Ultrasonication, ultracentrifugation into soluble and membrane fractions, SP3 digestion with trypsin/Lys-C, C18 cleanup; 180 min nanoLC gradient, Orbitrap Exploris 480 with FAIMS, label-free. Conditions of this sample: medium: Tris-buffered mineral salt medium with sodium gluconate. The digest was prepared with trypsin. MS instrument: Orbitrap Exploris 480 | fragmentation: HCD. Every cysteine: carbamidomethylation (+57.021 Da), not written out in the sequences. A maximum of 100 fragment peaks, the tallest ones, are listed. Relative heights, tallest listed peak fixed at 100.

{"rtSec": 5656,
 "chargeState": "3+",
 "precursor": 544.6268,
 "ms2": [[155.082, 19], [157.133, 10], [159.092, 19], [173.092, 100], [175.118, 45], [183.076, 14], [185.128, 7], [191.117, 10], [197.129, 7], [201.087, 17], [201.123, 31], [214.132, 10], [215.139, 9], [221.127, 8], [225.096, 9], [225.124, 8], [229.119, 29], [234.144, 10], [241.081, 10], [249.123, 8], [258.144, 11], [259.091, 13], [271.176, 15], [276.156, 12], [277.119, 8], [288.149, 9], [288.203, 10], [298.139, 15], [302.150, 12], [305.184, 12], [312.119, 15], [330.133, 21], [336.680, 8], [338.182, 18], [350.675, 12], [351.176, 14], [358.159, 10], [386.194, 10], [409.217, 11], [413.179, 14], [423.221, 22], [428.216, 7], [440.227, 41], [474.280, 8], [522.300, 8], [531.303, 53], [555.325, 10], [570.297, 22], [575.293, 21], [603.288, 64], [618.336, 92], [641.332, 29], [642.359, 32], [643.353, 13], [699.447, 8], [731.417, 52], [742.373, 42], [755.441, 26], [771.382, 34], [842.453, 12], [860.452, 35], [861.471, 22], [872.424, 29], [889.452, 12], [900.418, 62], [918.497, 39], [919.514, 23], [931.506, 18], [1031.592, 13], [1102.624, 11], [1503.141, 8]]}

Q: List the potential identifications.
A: TAVEEALYLSHIASK
Conf.: 99%
Close rivals: none

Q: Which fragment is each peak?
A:
155.082 b2-H2O
173.092 b2
201.123 y4-NH3^2+
234.144 y2
305.184 y3
338.182 LSH internal
358.159 VEE internal
409.217 SHIA internal
555.325 y5
642.359 y6
755.441 y7
918.497 y8
1031.592 y9
1102.624 y10

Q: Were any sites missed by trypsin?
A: Zero missed sites.

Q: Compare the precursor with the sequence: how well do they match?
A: The m/z calculates to 544.6262, so the error is +1.2 ppm.

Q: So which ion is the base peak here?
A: That peak, m/z 173.092, is b2: the first 2 residues (TA), charge 1+.